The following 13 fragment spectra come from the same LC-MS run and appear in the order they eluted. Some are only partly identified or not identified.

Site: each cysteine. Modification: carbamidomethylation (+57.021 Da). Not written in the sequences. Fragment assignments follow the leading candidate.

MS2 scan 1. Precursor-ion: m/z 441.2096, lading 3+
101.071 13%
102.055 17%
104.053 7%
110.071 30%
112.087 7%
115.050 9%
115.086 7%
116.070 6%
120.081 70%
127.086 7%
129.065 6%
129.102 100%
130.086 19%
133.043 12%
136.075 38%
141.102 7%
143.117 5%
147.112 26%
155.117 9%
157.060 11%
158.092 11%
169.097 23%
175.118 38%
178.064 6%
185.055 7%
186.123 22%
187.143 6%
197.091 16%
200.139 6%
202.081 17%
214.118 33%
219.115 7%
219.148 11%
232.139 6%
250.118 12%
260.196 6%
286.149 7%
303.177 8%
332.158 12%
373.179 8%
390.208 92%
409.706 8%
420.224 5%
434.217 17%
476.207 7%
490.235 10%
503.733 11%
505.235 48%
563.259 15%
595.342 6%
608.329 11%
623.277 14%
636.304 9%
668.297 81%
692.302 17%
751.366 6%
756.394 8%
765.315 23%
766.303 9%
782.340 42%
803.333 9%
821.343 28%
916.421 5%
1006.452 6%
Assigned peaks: 175.118 (y1 +R), 303.177 (y2 +Q), 434.217 (y3 +M), 563.259 (y4 +E), 692.302 (y5 +E), 821.343 (y6 +E), 1006.452 (y8 +GK), 503.733 (y8^2), 202.081 (b2 +SN), 158.092 (y1-NH3), 286.149 (y2-NH3), 803.333 (y6-H2O), 185.055 (b2-NH3), 101.071 (imm. Q), 102.055 (imm. E), 104.053 (imm. M), 112.087 (imm. R-NH3)
Likeliest peptide: SNLGKEEEMQR isolated at M+1 (confidence 0.90)
Taxon: Mytilus edulis

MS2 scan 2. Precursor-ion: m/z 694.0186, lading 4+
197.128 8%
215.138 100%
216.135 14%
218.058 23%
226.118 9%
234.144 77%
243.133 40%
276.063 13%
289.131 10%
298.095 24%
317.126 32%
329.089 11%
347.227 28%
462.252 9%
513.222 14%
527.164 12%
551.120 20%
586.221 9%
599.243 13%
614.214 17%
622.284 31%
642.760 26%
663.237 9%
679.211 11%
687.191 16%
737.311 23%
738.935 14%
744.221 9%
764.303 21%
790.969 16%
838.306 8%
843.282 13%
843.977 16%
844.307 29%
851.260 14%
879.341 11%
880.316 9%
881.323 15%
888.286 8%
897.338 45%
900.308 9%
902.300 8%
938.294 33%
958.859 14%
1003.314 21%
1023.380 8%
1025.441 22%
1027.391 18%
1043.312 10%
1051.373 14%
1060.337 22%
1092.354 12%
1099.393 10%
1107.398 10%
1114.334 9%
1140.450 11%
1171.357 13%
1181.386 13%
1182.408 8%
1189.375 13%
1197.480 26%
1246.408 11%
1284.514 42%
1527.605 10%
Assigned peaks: 234.144 (y2 +SK), 347.227 (y3 +I), 462.252 (y4 +D), 622.284 (y5 +C), 737.311 (y6 +D), 897.338 (y7 +C), 1025.441 (y8 +K), 513.222 (y8^2), 1140.450 (y9 +D), 1197.480 (y10 +G), 599.243 (y10^2), 1284.514 (y11 +S), 642.760 (y11^2), 1527.605 (y13 +GW), 764.303 (y13^2), 958.859 (y16^2 +CND), 1027.391 (y17^2 +H), 1107.398 (y18^2 +C), 843.977 (y21^3 +CGV), 243.133 (b2 +LE), 216.135 (y2-H2O), 880.316 (y7-NH3), 614.214 (b10-H2O^2), 215.138 (a2), 218.058 (int. CG), 276.063 (int. CD), 289.131 (int. KC), 298.095 (int. CH), 317.126 (int. CGV), 527.164 (int. HCND), 551.120 (int. CDCD), 844.307 (y21^3 iso1), 881.323 (y7-NH3 iso1)
Likeliest peptide: LECGVCHCNDGWSGDKCDCDISK isolated at M+1 (confidence 0.98)
Taxon: Mytilus edulis

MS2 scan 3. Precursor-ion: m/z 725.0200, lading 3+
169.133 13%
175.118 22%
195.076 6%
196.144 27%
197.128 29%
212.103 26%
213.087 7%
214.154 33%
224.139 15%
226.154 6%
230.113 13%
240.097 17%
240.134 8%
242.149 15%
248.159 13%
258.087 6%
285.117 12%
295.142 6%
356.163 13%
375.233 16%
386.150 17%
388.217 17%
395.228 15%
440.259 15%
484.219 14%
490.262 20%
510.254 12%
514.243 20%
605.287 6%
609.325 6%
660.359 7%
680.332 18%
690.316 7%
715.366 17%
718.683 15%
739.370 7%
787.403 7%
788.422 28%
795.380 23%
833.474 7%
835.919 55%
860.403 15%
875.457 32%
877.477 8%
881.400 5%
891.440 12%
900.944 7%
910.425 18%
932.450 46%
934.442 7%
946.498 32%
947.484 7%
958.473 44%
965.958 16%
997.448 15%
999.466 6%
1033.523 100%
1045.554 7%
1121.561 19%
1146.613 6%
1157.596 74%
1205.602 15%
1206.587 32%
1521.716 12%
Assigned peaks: 175.118 (y1 +R), 375.233 (y3 +LS), 490.262 (y4 +D), 605.287 (y5 +D), 932.450 (y8 +PVM), 1157.596 (y10 +PK), 787.403 (y13^2 +CQK), 835.919 (y14^2 +P), 965.958 (y16^2 +ME), 242.149 (b2 +QL), 999.466 (b17^2), 891.440 (y15-H2O^2), 224.139 (b2-H2O), 356.163 (b3-NH3), 484.219 (b4-H2O), 997.448 (b8-H2O), 214.154 (a2), 718.683 (precursor-H2O^3), 386.150 (int. PCQ), 514.243 (int. PCQK)
Likeliest peptide: QLMEPCQKPKPVMDDLSR isolated at M+1 (confidence 0.90)
Taxon: Mytilus edulis

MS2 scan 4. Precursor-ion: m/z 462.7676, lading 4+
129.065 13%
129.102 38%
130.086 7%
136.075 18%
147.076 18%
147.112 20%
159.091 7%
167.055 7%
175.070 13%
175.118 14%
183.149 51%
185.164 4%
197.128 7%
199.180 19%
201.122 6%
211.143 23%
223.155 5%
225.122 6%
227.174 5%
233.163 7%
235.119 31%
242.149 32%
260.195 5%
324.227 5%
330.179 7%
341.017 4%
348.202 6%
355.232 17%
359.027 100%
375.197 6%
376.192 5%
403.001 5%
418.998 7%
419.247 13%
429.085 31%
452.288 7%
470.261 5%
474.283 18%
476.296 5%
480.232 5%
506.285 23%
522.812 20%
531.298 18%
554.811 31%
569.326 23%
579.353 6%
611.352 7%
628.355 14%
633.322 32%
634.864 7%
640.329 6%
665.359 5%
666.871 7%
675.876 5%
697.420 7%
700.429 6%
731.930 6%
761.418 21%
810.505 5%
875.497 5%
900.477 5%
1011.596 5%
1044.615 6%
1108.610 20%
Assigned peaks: 147.112 (y1 +K), 260.195 (y2 +L), 633.322 (y5 +PEM[Oxidation]), 761.418 (y6 +K), 506.285 (y8^2 +HI), 1108.610 (y9 +P), 554.811 (y9^2), 611.352 (y10^2 +L), 418.998 (y14^4), 175.070 (b2 +SS), 129.102 (y1-H2O), 130.086 (y1-NH3), 569.326 (y5-CH4SO), 697.420 (y6-CH4SO), 810.505 (y7-CH4SO), 474.283 (y8-CH4SO^2), 1044.615 (y9-CH4SO), 522.812 (y9-CH4SO^2), 579.353 (y10-CH4SO^2), 666.871 (y11-NH3^2), 147.076 (a2), 324.227 (int. PLL), 348.202 (int. LPH), 355.232 (int. LLQ), 452.288 (int. PLLQ), 476.296 (int. PHIK), 419.247 (y14^4 iso1)
Likeliest peptide: SSPLLQLPHIKPEM[Oxidation]LK isolated at M+1 (confidence 0.95)
Taxon: Mytilus edulis

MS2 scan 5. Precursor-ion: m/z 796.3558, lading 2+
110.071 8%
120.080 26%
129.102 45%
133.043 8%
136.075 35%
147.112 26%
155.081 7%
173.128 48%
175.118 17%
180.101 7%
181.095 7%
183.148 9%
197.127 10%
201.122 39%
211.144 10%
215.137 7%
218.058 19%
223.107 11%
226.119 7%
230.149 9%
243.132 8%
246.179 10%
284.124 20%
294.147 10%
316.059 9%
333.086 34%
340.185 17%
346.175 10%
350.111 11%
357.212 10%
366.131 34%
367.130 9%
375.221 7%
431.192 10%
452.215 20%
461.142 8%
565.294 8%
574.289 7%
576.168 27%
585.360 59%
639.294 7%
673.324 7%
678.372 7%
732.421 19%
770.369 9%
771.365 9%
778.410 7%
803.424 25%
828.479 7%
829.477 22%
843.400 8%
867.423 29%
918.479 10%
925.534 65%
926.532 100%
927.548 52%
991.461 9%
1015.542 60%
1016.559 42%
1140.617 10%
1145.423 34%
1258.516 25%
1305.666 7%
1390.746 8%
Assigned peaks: 147.112 (y1 +K), 246.179 (y2 +V), 375.221 (y3 +E), 585.360 (y5 +PL), 732.421 (y6 +F), 918.479 (y8 +GE), 1015.542 (y9 +P), 218.058 (b2 +CG), 333.086 (b3 +D), 461.142 (b4 +Q), 576.168 (b5 +D), 129.102 (y1-H2O), 357.212 (y3-H2O), 133.043 (a1), 284.124 (int. PGE), 340.185 (int. PLE), 431.192 (int. PGEF), 120.080 (imm. F)
Likeliest peptide: CGDQDPGEFPLEVK isolated at M+1 (confidence 0.99)
Taxon: Mytilus edulis

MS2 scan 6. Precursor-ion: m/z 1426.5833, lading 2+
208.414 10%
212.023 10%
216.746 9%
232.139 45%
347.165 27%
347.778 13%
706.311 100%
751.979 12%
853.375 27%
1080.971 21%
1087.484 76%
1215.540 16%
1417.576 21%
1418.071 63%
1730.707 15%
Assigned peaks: 232.139 (y2 +GR), 347.165 (y3 +D), 706.311 (y6 +PFD), 853.375 (y7 +F), 1087.484 (y9 +PH), 1215.540 (y10 +Q)
Likeliest peptide: NSCTGGDWQDEEKEQPHFPFDDGR isolated at M+1 (confidence 0.60); else N[Deamidated]SCTGGDWQDEEKEQPHFPFDDGR (confidence 0.15); else NSCTGGDWQ[Deamidated]DEEKEQPHFPFDDGR (confidence 0.10)
Taxon: Mytilus edulis

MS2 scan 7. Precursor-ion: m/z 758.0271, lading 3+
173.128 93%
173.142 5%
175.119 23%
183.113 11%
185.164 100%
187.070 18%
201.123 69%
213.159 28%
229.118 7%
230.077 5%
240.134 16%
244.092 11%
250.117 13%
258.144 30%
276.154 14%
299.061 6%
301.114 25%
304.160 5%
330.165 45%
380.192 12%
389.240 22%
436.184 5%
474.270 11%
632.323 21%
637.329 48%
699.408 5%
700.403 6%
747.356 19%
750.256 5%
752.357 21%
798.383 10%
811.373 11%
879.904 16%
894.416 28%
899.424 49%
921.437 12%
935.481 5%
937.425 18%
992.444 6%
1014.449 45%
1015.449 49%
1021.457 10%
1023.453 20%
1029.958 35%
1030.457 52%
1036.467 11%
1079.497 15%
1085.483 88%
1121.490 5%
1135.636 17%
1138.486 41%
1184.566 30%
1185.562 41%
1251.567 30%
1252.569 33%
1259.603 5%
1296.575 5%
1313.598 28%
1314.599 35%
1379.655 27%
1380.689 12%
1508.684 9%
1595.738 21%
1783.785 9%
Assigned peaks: 276.154 (y2 +EK), 389.240 (y3 +L), 632.323 (y5 +NE), 747.356 (y6 +D), 894.416 (y7 +F), 1023.453 (y8 +E), 1138.486 (y9 +D), 1251.567 (y10 +L), 1379.655 (y11 +K), 1595.738 (y13 +SE), 879.904 (y14^2 +Y), 1029.958 (y17^2 +GEN), 1079.497 (y18^2 +V), 213.159 (b2 +LV), 258.144 (y2-H2O), 992.444 (y16-H2O^2), 811.373 (b14-H2O^2), 185.164 (a2), 301.114 (int. GEN), 1030.457 (y17^2 iso1), 1252.569 (y10 iso1)
Likeliest peptide: LVGENYSEKLDEFDNELEK isolated at M+1 (confidence 0.95)
Taxon: Mytilus edulis

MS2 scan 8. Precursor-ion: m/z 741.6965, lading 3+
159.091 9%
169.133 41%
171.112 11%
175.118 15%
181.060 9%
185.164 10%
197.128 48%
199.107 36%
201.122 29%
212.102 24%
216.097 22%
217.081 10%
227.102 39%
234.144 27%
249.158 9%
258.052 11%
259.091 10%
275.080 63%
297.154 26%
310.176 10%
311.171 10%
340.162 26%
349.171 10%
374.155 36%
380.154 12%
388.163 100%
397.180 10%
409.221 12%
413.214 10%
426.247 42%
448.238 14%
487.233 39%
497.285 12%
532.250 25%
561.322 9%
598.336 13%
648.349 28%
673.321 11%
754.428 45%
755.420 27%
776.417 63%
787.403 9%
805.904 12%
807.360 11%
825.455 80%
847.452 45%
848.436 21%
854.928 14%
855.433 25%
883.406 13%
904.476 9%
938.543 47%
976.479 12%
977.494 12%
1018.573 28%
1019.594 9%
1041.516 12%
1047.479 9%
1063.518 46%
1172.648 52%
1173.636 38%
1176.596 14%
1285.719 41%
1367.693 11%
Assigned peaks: 234.144 (y2 +SK), 349.171 (y3 +D), 448.238 (y4 +V), 561.322 (y5 +L), 648.349 (y6 +S), 776.417 (y8 +GA), 847.452 (y9 +A), 976.479 (y10 +E), 1063.518 (y11 +S), 1176.596 (y12 +L), 275.080 (b2 +NC), 388.163 (b3 +L), 487.233 (b4 +V), 883.406 (b8), 258.052 (b2-NH3), 216.097 (int. GAS), 311.171 (int. VPN), 340.162 (int. PNQ), 397.180 (int. PNQG)
Likeliest peptide: NCLVPNQGYLSEAGASLVDSK isolated at M+1 (confidence 0.99)

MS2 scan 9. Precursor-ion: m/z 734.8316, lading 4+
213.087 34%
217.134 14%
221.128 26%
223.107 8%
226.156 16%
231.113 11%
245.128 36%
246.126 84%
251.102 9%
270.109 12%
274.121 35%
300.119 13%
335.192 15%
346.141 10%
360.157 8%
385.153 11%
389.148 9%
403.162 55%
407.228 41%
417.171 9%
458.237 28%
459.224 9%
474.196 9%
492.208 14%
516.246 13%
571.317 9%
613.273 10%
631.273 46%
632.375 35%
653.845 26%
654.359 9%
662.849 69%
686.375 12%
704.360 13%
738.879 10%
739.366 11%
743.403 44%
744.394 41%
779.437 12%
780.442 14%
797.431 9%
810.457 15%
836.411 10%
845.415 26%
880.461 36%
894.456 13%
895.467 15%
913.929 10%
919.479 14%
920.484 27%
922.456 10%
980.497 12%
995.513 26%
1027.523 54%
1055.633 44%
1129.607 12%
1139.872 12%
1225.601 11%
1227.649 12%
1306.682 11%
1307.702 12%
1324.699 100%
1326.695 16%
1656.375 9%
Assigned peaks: 335.192 (y3 +TSK), 686.375 (y6 +HTL), 743.403 (y7 +G), 880.461 (y8 +H), 1027.523 (y9 +F), 1227.649 (y11 +SI), 1324.699 (y12 +P), 662.849 (y12^2), 744.394 (y13^2 +Y), 845.415 (y15^2 +DS), 922.456 (y17^2 +GP), 274.121 (b2 +CI), 403.162 (b3 +E), 516.246 (b4 +L), 631.273 (b5 +D), 1306.682 (y12-H2O), 653.845 (y12-H2O^2), 836.411 (y15-H2O^2), 913.929 (y17-NH3^2), 385.153 (b3-H2O), 613.273 (b5-H2O), 246.126 (a2), 213.087 (int. PD), 223.107 (int. SY-CO), 251.102 (int. SY), 270.109 (int. DGP), 300.119 (int. PDS), 389.148 (int. LDC)
Likeliest peptide: CIELDCWDGPDSYPSIFHGHTLTSK isolated at M+1 (confidence 0.99)
Taxon: Mytilus edulis

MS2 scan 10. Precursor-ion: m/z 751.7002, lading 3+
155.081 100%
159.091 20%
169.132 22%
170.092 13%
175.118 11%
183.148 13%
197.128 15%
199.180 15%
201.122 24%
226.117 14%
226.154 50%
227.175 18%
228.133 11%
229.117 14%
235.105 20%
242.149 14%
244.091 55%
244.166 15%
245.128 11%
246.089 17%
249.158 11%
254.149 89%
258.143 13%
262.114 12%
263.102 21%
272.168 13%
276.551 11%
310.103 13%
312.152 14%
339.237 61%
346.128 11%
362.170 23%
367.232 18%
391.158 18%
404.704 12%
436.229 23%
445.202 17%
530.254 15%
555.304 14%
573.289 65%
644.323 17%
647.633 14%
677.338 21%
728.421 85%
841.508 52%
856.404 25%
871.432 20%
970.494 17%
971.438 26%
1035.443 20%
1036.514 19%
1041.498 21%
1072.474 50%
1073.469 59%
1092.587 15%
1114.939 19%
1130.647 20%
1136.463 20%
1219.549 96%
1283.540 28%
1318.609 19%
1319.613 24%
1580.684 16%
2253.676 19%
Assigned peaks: 175.118 (y1 +R), 436.229 (y3 +FN), 573.289 (y4 +H), 644.323 (y5 +A), 1136.463 (y9), 1283.540 (y10 +F), 155.081 (b2 +GP), 254.149 (b3 +V), 367.232 (b4 +L), 856.404 (y7-CH4SO), 1072.474 (y9-CH4SO), 1219.549 (y10-CH4SO), 1318.609 (y11-CH4SO), 226.154 (a3), 339.237 (a4), 362.170 (int. DFV), 391.158 (int. QDF), 1073.469 (y9-CH4SO iso1), 1319.613 (y11-CH4SO iso1)
Likeliest peptide: GPVLLQDFVFTDEM[Oxidation]AHFNR isolated at M+1 (confidence 0.99)

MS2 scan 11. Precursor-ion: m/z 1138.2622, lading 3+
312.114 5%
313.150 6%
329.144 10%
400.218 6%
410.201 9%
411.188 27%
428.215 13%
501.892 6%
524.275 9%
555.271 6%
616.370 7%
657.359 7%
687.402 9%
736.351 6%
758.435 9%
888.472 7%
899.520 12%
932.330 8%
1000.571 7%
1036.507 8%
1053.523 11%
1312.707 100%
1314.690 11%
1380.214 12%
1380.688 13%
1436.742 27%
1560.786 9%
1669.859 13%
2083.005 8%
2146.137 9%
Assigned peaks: 616.370 (y5), 687.402 (y6 +A), 758.435 (y7 +A), 1000.571 (y9 +LE), 1312.707 (y12 +PNT), 1669.859 (y15 +EEV), 329.144 (b3 +QAE), 428.215 (b4 +V), 312.114 (b3-NH3), 410.201 (b4-H2O), 411.188 (b4-NH3), 524.275 (b5-NH3), 2083.005 (b18-NH3), 400.218 (a4), 313.150 (int. PNT)
Likeliest peptide: QAEVLLNQQENFLSKEEVPNTLEAAENLIK isolated at M+1 (confidence 0.65); else QAEVLLN[Deamidated]QQENFLSKEEVPNTLEAAENLIK (confidence 0.10); else QAEVLLNQQEN[Deamidated]FLSKEEVPNTLEAAENLIK (confidence 0.10); else something else (confidence 0.15)
Taxon: Mytilus edulis

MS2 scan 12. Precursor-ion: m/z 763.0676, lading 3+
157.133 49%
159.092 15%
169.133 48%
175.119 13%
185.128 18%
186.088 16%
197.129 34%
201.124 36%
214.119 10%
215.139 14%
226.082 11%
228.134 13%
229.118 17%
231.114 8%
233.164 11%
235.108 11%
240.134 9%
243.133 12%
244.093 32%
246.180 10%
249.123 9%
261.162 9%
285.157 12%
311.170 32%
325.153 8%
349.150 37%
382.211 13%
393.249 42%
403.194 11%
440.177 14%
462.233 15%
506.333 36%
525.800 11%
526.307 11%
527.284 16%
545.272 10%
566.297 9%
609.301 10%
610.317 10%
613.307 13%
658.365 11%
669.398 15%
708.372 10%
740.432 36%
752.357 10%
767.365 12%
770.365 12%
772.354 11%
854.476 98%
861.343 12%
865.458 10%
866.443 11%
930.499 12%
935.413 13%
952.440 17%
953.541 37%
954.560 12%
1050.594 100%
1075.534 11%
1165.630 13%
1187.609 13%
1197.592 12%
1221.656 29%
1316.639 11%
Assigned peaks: 246.180 (y2 +VK), 393.249 (y3 +F), 197.129 (y3^2), 506.333 (y4 +L), 669.398 (y5 +Y), 740.432 (y6 +A), 854.476 (y7 +N), 953.541 (y8 +V), 1050.594 (y9 +P), 525.800 (y9^2), 1221.656 (y11 +GN), 185.128 (b2 +AL), 527.284 (b5 +ENV), 952.440 (b8 +DFY), 772.354 (b7-NH3), 935.413 (b8-NH3), 157.133 (a2), 186.088 (int. NA), 214.119 (int. NV), 215.139 (int. LE-CO), 226.082 (int. EN-H2O), 235.108 (int. AY), 243.133 (int. LE), 244.093 (int. EN), 285.157 (int. LGN), 311.170 (int. NPV), 349.150 (int. NAY), 382.211 (int. LGNP), 462.233 (int. NAYL), 545.272 (int. PVNAY)
Likeliest peptide: ALENVDFYLGNPVNAYLFVK isolated at M+1 (confidence 0.99)

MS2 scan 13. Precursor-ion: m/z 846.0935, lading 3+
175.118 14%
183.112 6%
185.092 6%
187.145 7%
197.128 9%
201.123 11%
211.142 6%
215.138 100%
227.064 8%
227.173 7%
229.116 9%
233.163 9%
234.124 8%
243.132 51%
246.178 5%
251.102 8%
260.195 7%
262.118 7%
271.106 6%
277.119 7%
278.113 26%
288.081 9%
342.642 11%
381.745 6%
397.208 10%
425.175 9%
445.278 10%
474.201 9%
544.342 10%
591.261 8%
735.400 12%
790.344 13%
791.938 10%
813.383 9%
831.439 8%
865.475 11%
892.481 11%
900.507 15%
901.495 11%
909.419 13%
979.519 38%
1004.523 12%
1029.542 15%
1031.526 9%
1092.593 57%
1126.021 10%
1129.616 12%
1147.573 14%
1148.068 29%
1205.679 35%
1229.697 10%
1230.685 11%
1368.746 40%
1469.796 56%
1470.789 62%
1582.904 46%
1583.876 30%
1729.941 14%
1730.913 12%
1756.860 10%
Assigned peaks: 397.208 (y3 +SYK), 892.481 (y7), 979.519 (y8 +S), 1092.593 (y9 +I), 1205.679 (y10 +L), 1368.746 (y11 +Y), 1469.796 (y12 +T), 735.400 (y12^2), 1582.904 (y13 +L), 791.938 (y13^2), 1729.941 (y14 +F), 865.475 (y14^2), 1147.573 (y19^2), 243.132 (b2 +LQ[Deamidated]), 215.138 (a2), 183.112 (int. IS-H2O), 201.123 (int. IS), 227.173 (int. LI), 234.124 (int. NF-CO), 251.102 (int. SY), 262.118 (int. NF), 278.113 (int. YN), 288.081 (int. DGD), 1148.068 (y19^2 iso1), 1470.789 (y12 iso1)
Likeliest peptide: LQ[Deamidated]DGDYNFLTYLISRPELSYK (confidence 0.75); else LQDGDYN[Deamidated]FLTYLISRPELSYK (confidence 0.10)
Taxon: Mytilus edulis

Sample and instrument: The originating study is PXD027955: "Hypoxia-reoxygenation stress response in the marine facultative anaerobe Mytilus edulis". The specimen is from Mytilus edulis. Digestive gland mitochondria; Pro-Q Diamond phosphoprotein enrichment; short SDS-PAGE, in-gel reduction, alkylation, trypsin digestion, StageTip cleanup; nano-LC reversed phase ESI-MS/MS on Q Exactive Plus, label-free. Conditions of this sample: material: digestive gland mitochondria; extract: phosphoprotein enrichment; treatment: normoxic control. Enzyme used for proteolysis: trypsin.